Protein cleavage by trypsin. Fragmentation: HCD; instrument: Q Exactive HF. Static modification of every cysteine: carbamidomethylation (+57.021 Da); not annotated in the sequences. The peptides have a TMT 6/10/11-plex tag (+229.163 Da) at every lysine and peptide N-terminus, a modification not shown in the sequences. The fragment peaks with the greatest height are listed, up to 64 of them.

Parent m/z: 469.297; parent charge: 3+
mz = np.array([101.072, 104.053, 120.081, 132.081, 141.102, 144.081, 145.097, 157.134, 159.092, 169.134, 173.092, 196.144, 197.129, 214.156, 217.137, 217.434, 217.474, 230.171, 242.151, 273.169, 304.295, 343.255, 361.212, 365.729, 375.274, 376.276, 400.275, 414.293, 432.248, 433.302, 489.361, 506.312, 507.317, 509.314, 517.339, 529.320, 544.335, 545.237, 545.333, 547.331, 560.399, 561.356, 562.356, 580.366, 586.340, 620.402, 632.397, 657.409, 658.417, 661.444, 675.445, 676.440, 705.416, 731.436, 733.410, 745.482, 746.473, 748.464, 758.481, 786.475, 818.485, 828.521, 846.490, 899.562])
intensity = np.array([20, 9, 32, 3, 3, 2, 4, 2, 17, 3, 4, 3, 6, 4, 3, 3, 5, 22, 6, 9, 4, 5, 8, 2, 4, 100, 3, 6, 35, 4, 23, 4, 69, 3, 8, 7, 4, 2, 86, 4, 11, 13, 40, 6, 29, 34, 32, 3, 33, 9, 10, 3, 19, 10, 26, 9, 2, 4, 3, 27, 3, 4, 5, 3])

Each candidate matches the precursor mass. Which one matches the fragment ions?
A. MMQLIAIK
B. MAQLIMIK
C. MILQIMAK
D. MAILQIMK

It is D, MAILQIMK. Per candidate, the matched b and y ions number 5 for A, 6 for B, 3 for C and 10 for D.

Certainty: 99%
Peak labels:
ion	m/z
Q immonium	101.072
M immonium	104.053
internal LQ-CO	214.156
intact tag	230.171
internal LQ	242.151
b1	361.212
y1	376.276
b2	432.248
y2	507.317
a3	517.339
b3	545.333
y3	620.402
b4	658.417
y4-NH3	731.436
y4	748.464
a5	758.481
b5	786.475
b6	899.562
Likely also present: GLEGFLWK [z=3] - b2 400.275, b3 529.320, y2 562.356, b4 586.340, y3 675.445, b5 733.410, b6 846.490